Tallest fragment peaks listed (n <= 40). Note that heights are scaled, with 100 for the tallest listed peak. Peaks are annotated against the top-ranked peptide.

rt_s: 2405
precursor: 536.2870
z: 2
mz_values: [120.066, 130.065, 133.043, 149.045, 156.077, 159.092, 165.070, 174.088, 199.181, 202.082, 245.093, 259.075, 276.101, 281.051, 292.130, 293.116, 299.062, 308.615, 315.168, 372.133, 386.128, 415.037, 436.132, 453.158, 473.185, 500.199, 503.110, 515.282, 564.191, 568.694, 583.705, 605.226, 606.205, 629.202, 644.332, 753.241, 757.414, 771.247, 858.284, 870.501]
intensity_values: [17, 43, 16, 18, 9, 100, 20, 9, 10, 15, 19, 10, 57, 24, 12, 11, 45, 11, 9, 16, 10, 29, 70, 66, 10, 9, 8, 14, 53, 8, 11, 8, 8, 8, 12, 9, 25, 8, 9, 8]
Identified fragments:
a2: 174.088
b2: 202.082
b3: 315.168
y5: 515.282
y6: 644.332
y7: 757.414
y8: 870.501
Peptide: NSILEGPDVK
Match confidence: 90%
Modifications: none; Molecular formula: C46H78N12O17; Calculated monoisotopic mass: 1070.5608 Da; Error: -1.3 ppm; Matched intensity: 11%; Source protein: Lysophospholipase (AO090701000473, Q2U8D2); Species: Aspergillus oryzae

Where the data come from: Species in the dataset: Lathyrus oleraceus and Aspergillus oryzae RIB40. Aqueous extracts of colonized peas; SDC lysis, TCEP/CAA reduction-alkylation, Lys-C/trypsin digestion, C18 cleanup; nanoLC C18 85 min gradient, Orbitrap Exploris 480 DDA HCD, technical triplicates. Sample conditions: material: aqueous extract of colonized pea; time: 7 days; medium: whole yellow pea (solid-state fermentation). Proteins were proteolysed with trypsin. MS used: Orbitrap Exploris 480.